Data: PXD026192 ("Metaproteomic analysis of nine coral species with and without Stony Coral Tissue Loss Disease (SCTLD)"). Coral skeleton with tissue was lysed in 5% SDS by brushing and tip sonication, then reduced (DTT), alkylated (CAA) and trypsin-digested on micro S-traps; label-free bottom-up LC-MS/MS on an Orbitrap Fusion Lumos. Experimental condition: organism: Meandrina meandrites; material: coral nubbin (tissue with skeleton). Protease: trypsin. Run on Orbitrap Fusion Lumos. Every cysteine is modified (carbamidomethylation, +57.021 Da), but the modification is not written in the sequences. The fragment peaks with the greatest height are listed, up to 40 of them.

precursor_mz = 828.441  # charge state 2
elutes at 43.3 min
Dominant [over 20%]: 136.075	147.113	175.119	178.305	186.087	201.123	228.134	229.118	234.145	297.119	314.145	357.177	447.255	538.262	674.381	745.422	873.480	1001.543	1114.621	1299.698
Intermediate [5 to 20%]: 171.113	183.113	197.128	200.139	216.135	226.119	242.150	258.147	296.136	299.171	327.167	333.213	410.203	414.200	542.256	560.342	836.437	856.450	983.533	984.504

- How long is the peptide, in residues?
  Residue count: 15.

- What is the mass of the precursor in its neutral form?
  M = (m/z − 1.00728) × 2 = 1654.867 Da.

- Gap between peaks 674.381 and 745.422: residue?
  With a residue mass of 71.037, alanine (A) matches the gap of 71.041.

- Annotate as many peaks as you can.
  147.11 [y1], 234.15 [y2], 560.34 [y5], 674.38 [y6], 745.42 [y7], 873.48 [y8], 1001.54 [y9], 1114.62 [y10], 1299.70 [y12], 229.12 [b2], 357.18 [b3], 414.20 [b4], 542.26 [b5], 216.14 [y2-18], 856.45 [y8-17], 983.53 [y9-18], 984.50 [y9-17], 201.12 [a2], 186.09 [internal QG], 200.14 [internal NI-28], 228.13 [internal NI], 242.15 [internal LQ], 299.17 [internal LQG], 314.15 [internal QGQ]

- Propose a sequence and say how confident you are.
  DLQGQLQQANVNISK
Conf.: very strong

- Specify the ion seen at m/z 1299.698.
  The peak at m/z 1299.698 is the ion y12, which here means the last 12 residues (GQLQQANVNISK), charge 1+.

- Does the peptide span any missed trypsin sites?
  Zero missed sites.

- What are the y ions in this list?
  y1, y2, y5, y6, y7, y8, y9, y10 and y12.